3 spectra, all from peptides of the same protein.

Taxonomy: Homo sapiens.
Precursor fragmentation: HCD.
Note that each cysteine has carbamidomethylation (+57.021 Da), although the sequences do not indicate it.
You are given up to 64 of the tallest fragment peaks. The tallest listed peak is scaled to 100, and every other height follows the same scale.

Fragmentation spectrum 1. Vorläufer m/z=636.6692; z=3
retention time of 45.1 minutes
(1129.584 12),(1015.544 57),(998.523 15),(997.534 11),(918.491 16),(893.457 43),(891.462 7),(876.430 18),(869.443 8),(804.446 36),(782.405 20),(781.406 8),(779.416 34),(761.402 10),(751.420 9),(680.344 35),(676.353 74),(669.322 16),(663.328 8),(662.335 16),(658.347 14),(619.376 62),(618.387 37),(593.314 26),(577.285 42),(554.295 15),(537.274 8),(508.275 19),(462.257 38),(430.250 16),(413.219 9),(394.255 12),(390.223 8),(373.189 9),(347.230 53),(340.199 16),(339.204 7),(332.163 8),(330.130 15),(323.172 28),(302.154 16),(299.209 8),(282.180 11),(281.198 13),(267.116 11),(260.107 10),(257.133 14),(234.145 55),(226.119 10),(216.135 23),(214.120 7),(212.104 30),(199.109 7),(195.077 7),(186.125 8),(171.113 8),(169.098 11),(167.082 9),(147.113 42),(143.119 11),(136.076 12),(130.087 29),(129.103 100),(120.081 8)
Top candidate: KGLMYSVNPNKVDDLSK
Chance of being right: 0.99
Annotated peaks: y(1)-H2O (129.103), y(1)-NH3 (130.087), immonium Y (136.076), int GL-CO (143.119), y(1) (147.113), b(2)-NH3 (169.098), int GL (171.113), b(2) (186.125), int NP (212.104), int VN (214.120), y(2)-H2O (216.135), y(2) (234.145), b(3)-H2O (281.198), b(3)-NH3 (282.180), b(3) (299.209), int GLM (302.154), int VDD (330.130), b(6)-NH3(2+) (332.163), int PNK (340.199), y(3) (347.230), b(4)-NH3 (413.219), b(4) (430.250), y(4) (462.257), y(9)(2+) (508.275), int PNKVD (554.295), y(5) (577.285), b(5) (593.314), y(12)(2+) (658.347), b(6)-H2O (662.335), int PNKVDD (669.322), y(6) (676.353), b(6) (680.344), a(7) (751.420), b(7)-H2O (761.402), b(7) (779.416), y(7) (804.446), b(8)-NH3 (876.430), b(8) (893.457), y(8) (918.491), y(9)-H2O (997.534), y(9)-NH3 (998.523), y(9) (1015.544), y(10) (1129.584)

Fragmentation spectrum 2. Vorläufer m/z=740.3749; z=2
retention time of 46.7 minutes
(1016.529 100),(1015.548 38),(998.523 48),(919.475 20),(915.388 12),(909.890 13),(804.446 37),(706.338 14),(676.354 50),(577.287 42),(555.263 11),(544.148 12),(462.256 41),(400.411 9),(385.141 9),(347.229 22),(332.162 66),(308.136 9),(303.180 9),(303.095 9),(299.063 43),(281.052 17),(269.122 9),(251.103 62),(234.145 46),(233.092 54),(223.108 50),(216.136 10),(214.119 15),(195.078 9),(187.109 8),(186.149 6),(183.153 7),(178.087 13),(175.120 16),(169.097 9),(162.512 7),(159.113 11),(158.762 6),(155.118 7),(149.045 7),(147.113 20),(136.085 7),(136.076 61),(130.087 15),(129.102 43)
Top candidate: YSVNPN[Deamidated]KVDDLSK
Chance of being right: 0.90
Annotated peaks: y(1)-H2O (129.102), y(1)-NH3 (130.087), immonium Y (136.076), y(1) (147.113), int SV-CO (159.113), int SV-H2O (169.097), int SV (187.109), int VN (214.119), y(2)-H2O (216.136), a(2) (223.108), b(2)-H2O (233.092), y(2) (234.145), b(2) (251.103), b(3)-H2O (332.162), y(3) (347.229), y(4) (462.256), y(5) (577.287), y(6) (676.354), y(7) (804.446), y(8) (919.475), y(9)-H2O (998.523), y(9) (1016.529)

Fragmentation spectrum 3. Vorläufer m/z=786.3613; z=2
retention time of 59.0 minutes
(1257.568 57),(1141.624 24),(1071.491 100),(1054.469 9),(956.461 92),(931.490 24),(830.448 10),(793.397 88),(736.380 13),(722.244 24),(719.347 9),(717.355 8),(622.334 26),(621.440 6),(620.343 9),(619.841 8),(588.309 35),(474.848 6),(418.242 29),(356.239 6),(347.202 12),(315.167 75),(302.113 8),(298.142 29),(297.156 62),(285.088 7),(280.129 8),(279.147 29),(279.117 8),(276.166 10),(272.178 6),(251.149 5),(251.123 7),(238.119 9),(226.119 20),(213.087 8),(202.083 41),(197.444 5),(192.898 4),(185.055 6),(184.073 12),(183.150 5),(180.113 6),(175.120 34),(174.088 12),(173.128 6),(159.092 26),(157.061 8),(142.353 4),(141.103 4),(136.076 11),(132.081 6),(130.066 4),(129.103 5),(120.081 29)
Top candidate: NSIWDYGNGFAATR
Chance of being right: 0.90
Annotated peaks: immonium F (120.081), immonium Y (136.076), immonium W (159.092), a(2) (174.088), y(1) (175.120), b(2)-H2O (184.073), b(2)-NH3 (185.055), b(2) (202.083), y(2) (276.166), b(3)-H2O (297.156), b(3)-NH3 (298.142), int WD (302.113), b(3) (315.167), y(3) (347.202), y(4) (418.242), y(6) (622.334), y(7)-NH3 (719.347), y(7) (736.380), y(8) (793.397), y(9) (956.461), y(10)-NH3 (1054.469), y(10) (1071.491), y(11) (1257.568)

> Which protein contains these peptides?
Gastrokine-1 (GKN1, Q9NS71).

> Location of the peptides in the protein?
NSIWDYGNGFAATR (61-74), KGLMYSVNPNKVDDLSK (117-133), YSVNPNKVDDLSK (121-133).

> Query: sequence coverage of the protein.
Coverage = 31/185 residues = 17%.